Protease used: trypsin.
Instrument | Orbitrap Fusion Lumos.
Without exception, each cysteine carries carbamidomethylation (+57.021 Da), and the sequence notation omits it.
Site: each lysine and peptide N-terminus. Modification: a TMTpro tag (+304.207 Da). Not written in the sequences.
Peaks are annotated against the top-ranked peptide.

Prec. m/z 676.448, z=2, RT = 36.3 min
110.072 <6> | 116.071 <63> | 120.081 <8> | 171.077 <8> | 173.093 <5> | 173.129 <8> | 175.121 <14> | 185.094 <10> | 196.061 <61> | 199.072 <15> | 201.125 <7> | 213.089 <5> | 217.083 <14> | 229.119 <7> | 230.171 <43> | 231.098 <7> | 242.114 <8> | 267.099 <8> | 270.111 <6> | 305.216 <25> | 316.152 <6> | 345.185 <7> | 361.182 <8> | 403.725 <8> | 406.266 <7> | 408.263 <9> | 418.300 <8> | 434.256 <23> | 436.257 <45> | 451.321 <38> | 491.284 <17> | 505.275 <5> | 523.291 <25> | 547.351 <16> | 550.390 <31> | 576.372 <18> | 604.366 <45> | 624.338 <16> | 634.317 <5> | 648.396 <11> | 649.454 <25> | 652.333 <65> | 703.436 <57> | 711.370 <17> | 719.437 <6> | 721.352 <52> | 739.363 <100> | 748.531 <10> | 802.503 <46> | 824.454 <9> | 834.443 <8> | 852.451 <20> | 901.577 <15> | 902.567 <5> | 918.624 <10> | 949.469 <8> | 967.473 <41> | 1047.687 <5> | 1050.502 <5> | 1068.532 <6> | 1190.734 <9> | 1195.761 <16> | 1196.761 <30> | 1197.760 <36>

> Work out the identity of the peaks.
y1 +K	451.321
y2 +V	550.390
y3 +V	649.454
y4 +V	748.531
y6 +GL	918.624
b1 +E	434.256
b2 +G	491.284
b3 +L	604.366
b4 +V	703.436
b5 +V	802.503
b6 +V	901.577
a1	406.266
a3	576.372
intact tag	305.216

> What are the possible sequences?
EGLVVVK
Est. probability: 99%

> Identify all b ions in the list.
b1, b2, b3, b4, b5 and b6.

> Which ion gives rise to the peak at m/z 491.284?
m/z 491.284, ion b2, the first 2 residues (EG), charge 1+.

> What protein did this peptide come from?
Phosphoinositide 3-kinase regulatory subunit 4 (Pik3r4, Q8VD65), residues 47 to 53.